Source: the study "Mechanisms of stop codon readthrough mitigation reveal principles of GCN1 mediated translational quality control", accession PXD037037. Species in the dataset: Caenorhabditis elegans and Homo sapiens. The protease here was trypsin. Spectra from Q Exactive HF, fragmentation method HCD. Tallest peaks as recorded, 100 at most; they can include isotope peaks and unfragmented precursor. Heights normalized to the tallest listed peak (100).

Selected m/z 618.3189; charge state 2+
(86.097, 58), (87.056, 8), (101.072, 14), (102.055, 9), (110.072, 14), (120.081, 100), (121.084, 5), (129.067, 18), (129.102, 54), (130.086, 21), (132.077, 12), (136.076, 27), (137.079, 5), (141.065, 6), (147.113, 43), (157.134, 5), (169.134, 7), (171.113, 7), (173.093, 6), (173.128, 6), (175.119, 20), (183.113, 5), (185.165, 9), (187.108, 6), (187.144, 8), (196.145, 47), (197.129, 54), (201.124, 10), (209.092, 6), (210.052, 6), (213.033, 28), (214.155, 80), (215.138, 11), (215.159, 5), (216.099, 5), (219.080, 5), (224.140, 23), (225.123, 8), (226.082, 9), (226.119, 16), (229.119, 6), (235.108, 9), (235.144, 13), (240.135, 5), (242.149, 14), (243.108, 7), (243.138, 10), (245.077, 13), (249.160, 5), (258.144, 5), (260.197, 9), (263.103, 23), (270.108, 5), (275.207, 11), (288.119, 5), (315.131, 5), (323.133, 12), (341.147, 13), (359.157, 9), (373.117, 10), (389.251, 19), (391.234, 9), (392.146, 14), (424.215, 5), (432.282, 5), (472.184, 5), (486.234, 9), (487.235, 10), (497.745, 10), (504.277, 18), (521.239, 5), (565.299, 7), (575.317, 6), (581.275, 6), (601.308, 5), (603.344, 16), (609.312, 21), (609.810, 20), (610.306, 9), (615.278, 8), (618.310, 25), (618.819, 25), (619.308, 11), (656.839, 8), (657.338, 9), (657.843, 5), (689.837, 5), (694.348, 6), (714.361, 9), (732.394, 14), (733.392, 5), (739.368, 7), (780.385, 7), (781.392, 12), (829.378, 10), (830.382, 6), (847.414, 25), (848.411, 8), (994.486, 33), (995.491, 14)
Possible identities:
1. QIFDEVDNKK (99%)
Calculated monoisotopic mass: 1234.6194 Da; Share of listed intensity explained: 55%; Cleavages seen: 8 of 9; Species: Caenorhabditis elegans; Neutral mass: 1234.623 Da
Peak annotations: immonium F = 120.08, a2 = 214.16, immonium L/I = 86.10, y1-H2O = 129.10, y1 = 147.11, y8 = 994.49, y7 = 847.41, int FD = 263.10, b2-H2O = 224.14, y1-NH3 = 130.09, precursor-H2O++ = 609.31, precursor-H2O++ isotope = 609.81, y3 = 389.25, y4 = 504.28, y5 = 603.34, b2 = 242.15, int FDE = 392.15, y6 = 732.39, a1 = 101.07, y8 isotope = 995.49, int DE = 245.08, y2 = 275.21, y8++ = 497.75, b7-H2O = 829.38, int EV-CO = 201.12, precursor-H2O++ 2nd isotope = 610.31, immonium E = 102.06, b4-H2O = 486.23, int FD-CO = 235.11, y7 isotope = 848.41, b5-H2O = 615.28, immonium N = 87.06, b2-NH3 = 225.12, b7-H2O isotope = 830.38, int EV = 229.12, immonium F isotope = 121.08, y7++ = 424.22, a2 isotope = 215.16, y6 isotope = 733.39